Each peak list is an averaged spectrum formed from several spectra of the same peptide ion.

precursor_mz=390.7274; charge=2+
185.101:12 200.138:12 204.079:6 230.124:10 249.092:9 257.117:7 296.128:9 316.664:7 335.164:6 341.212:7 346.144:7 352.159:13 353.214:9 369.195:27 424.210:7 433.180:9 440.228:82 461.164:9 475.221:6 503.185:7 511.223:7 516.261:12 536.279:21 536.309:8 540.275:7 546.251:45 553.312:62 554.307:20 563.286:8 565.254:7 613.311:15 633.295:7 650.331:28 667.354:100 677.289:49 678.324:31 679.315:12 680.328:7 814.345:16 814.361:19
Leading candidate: INLAHGR
Chance of being right: 98%
Alternative assignments: none close
Intensity explained: 48%
Backbone bonds with an ion: 4 of 6
Stretches of unproven order: H5-R7
Peak assignments: 369.20 y_3 +HGR, 440.23 y_4 +A, 553.31 y_5 +L, 667.35 y_6 +N, 341.21 b_3 +INL, 536.28 y_5-NH3, 650.33 y_6-NH3, 200.14 a_2, 554.31 y_5+i

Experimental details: This one is from Zea mays. Fragmentation mode: CID.